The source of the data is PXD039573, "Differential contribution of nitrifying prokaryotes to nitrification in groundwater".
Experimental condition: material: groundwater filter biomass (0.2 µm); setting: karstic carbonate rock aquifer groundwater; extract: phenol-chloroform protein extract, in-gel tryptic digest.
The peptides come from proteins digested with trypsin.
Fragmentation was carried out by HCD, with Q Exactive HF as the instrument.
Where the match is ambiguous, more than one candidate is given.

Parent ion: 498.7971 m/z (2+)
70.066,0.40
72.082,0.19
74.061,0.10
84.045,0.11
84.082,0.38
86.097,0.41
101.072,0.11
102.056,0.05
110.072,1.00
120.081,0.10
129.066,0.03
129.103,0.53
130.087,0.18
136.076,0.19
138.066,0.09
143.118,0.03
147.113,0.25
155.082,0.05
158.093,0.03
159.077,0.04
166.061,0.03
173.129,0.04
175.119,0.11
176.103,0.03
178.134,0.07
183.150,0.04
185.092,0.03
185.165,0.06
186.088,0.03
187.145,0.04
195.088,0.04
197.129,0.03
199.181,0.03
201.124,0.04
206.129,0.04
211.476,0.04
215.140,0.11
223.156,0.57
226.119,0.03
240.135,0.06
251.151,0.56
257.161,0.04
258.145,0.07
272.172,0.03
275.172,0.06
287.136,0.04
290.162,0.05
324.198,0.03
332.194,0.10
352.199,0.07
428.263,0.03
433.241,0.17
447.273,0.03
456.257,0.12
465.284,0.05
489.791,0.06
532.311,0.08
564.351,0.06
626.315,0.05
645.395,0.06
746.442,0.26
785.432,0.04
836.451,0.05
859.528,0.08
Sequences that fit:
1. HLTIVTGQK 40%
2. HLTVITGQK 35%
Observed mass: 995.580 Da
Identified fragments under the best match: {"imm(V)": 72.082, "imm(T)": 74.061, "imm(Q-NH3)": 84.045, "imm(K-NH3)": 84.082, "imm(L/I)": 86.097, "imm(Q)": 101.072, "imm(H)": 110.072, "y1-H2O": 129.103, "y1-NH3": 130.087, "y1": 147.113, "int GQ-CO": 158.093, "int TG": 159.077, "int VT-CO": 173.129, "int GQ": 186.088, "int LT-CO": 187.145, "int LT-H2O": 197.129, "int VT": 201.124, "int LT": 215.140, "a2": 223.156, "b2": 251.151, "y2-H2O": 257.161, "y2-NH3": 258.145, "y2": 275.172, "int TGQ": 287.136, "y3": 332.194, "b3": 352.199, "y4": 433.241, "b4-H2O": 447.273, "b4": 465.284, "precursor-H2O++": 489.791, "y5": 532.311, "b5": 564.351, "y6": 645.395, "y7": 746.442, "y8": 859.528}